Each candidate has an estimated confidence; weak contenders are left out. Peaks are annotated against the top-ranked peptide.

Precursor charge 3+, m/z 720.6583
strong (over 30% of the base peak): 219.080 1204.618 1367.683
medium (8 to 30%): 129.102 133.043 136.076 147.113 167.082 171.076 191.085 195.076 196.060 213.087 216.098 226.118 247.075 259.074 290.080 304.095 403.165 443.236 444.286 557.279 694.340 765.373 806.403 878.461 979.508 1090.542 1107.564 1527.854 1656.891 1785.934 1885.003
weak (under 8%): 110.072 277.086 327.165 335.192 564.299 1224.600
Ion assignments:
m/z 443.236: y4
m/z 557.279: y5 +N
m/z 694.340: y6 +H
m/z 765.373: y7 +A
m/z 878.461: y8 +I
m/z 979.508: y9 +T
m/z 1107.564: y10 +Q
m/z 1204.618: y11 +P
m/z 1367.683: y12 +Y
m/z 247.075: b2 +DM
m/z 304.095: b3 +G
m/z 1090.542: y10-NH3
m/z 219.080: a2
m/z 226.118: internal-PQ
m/z 290.080: internal-C[Carbamidomethyl]E
m/z 327.165: internal-PQT
m/z 403.165: internal-C[Carbamidomethyl]EI
m/z 110.072: imm H
m/z 133.043: imm C(cam)
m/z 136.076: imm Y
Best candidate: DMGSC[Carbamidomethyl]EIYPQTIAHNPNGR, 0.99
Modifications: carbamidomethylation on C5 | Bond coverage: 11 of 18 | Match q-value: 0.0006 | Stretches of unproven order: D1-M2, S4-I7, P16-R19

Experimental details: Species listed for the study: Spodoptera frugiperda and Trichoplusia ni. The sample: strain: Sf21; material: cells; extract: tryptic peptides, high pH reversed-phase prefractionated; method: MaxQuant Andromeda peak list, HCD FTMS. Peptides were generated by digestion with trypsin. The peak lists were processed by MaxQuant, which moves fragments of known charge to their 1+ m/z.